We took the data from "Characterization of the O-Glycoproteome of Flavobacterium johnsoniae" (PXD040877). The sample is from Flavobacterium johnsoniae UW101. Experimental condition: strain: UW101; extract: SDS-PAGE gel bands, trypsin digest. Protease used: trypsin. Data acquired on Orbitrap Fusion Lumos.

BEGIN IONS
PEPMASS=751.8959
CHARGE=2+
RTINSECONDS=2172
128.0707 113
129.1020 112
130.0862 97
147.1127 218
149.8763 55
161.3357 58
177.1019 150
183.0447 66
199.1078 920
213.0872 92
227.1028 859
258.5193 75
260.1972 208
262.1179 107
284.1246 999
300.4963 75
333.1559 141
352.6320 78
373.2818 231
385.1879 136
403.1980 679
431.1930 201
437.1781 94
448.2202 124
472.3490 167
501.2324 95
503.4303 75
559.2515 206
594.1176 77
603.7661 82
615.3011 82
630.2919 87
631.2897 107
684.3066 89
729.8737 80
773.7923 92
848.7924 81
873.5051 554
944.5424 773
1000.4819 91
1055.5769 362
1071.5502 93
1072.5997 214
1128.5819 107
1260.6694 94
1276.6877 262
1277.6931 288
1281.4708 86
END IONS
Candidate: (+26.02)-AEGFQAGNTEVILK
Match confidence: probable, 85%
Could also be: none in contention
Modified residues: an acetaldehyde adduct on the N-terminus | Theoretical neutral mass: 1501.7777 Da | Precursor mass error: -0.3 ppm | Intensity explained: 75% | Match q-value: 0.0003 | Protein's organism: Flavobacterium johnsoniae | Observed mass: 1501.777 Da
Peak annotations: [(147.11, "y1 +K"), (260.20, "y2 +L"), (373.28, "y3 +I"), (472.35, "y4 +V"), (873.51, "y8"), (944.54, "y9 +A"), (1072.60, "y10 +Q"), (1276.69, "y12 +GF"), (227.10, "b2 +(+26.02)-AE"), (284.12, "b3 +G"), (431.19, "b4 +F"), (559.25, "b5 +Q"), (630.29, "b6 +A"), (129.10, "y1-H2O"), (130.09, "y1-NH3"), (1055.58, "y10-NH3"), (199.11, "a2"), (403.20, "a4"), (333.16, "int(GFQ)"), (1277.69, "y12 iso1")]